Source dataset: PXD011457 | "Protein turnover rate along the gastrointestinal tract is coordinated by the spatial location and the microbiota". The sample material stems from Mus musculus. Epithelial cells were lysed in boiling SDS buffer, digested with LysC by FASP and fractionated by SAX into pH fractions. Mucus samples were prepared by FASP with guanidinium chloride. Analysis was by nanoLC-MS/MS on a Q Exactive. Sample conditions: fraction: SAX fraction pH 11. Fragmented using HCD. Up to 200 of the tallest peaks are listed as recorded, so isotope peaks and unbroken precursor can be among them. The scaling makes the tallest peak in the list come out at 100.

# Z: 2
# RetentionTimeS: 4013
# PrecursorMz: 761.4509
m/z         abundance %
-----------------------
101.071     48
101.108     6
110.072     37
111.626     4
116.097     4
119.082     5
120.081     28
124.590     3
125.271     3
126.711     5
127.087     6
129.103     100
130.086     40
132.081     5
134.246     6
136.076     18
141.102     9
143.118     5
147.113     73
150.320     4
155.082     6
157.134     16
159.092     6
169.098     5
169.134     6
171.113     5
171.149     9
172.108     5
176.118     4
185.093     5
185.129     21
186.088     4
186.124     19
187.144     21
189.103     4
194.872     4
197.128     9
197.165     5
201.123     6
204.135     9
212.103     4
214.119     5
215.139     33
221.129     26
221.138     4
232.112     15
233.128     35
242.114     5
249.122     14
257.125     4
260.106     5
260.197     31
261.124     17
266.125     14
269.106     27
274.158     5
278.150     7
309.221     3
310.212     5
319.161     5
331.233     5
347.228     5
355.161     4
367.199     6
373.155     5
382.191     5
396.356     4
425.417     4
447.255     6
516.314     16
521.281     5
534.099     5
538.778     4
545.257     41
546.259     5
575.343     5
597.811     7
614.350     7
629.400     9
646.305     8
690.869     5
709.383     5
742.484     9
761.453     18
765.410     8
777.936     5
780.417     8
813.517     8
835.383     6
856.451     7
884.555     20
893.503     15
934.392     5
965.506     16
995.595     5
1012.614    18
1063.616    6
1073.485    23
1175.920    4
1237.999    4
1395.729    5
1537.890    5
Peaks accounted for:
y1 +K	147.113
y2 +L	260.197
y3 +A	331.233
y5 +GQ	516.314
y6 +L	629.400
y7 +L	742.484
y8 +A	813.517
y9 +A	884.555
y10 +Q	1012.614
y11++ +H	575.343
b6	709.383
b7 +A	780.417
b8 +L	893.503
b8++	447.255
b10 +LG	1063.616
y1-H2O	129.103
y1-NH3	130.086
y10-NH3	995.595
a1	101.108
parent++	761.453
internal-GQA	257.125
internal-LMH	382.191
immonium Q	101.071
immonium H	110.072
Peptide: KLMHQAALLGQALK
Estimated probability: 99%
PTMs: none; Formula: C68H120N20O17S; Intensity explained: 41%; Bond coverage: 11 of 13; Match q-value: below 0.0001; Source protein: Thioredoxin reductase 1, cytoplasmic (Txnrd1, Q9JMH6); Measured neutral mass: 1520.887 Da; Stretches of unproven order: K1-M3